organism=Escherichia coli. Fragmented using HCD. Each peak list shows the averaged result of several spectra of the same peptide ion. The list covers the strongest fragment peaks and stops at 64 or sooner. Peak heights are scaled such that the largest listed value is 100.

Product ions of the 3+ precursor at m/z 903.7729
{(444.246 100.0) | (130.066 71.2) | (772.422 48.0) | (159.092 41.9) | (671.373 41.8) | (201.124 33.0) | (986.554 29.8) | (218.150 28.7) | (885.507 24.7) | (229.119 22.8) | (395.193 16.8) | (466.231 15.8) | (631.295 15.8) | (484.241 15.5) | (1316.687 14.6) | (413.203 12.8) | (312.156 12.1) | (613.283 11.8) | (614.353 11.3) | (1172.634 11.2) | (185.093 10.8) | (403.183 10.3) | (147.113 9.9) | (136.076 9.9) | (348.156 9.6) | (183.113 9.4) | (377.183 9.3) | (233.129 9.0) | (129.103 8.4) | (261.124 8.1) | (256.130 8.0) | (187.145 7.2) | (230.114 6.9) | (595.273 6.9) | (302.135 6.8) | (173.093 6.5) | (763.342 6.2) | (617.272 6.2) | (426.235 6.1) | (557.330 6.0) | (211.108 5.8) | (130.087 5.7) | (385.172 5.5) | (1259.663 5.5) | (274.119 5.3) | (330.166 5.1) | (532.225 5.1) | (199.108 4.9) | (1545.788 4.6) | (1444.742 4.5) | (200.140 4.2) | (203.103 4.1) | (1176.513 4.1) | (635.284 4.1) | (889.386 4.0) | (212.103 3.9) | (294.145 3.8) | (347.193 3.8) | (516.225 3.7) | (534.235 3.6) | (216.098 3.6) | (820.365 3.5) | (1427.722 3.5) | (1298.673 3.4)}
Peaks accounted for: 147.113 -> y1; 218.150 -> y2; 347.193 -> y3; 444.246 -> y4; 557.330 -> y5; 614.353 -> y6; 671.373 -> y7; 772.422 -> y8; 885.507 -> y9; 986.554 -> y10; 1172.634 -> y11; 1259.663 -> y12; 1316.687 -> y13; 1444.742 -> y14; 1545.788 -> y15; 229.119 -> b2; 330.166 -> b3; 631.295 -> b6; 129.103 -> y1-H2O; 130.087 -> y1-NH3; 200.140 -> y2-H2O; 426.235 -> y4-H2O; 1298.673 -> y13-H2O; 1427.722 -> y14-NH3; 211.108 -> b2-H2O; 312.156 -> b3-H2O; 413.203 -> b4-H2O; 484.241 -> b5-H2O; 613.283 -> b6-H2O; 201.124 -> a2; 173.093 -> internal TA; 185.093 -> internal TT-H2O; 203.103 -> internal TT; 212.103 -> internal TQ-H2O; 216.098 -> internal TGG; 230.114 -> internal TQ; 233.129 -> internal PY-CO; 261.124 -> internal PY; 274.119 -> internal SW; 302.135 -> internal TAE; 348.156 -> internal PYS; 403.183 -> internal TTAE; 534.235 -> internal PYSW; 635.284 -> internal PYSWT; 763.342 -> internal PYSWTQ; 136.076 -> imm. Y; 159.092 -> imm. W
Putative peptide: EVTTAEPYSWTQGSWTLTGGLPEAK (confidence 99%)
Chemical formula: C122H181N29O41; Calculated monoisotopic mass: 2708.2970 Da; Intensity explained: 78%; Bond coverage: 18 of 24; Order not fixed by the main ion series: E1-V2, T4-E6, P7-W10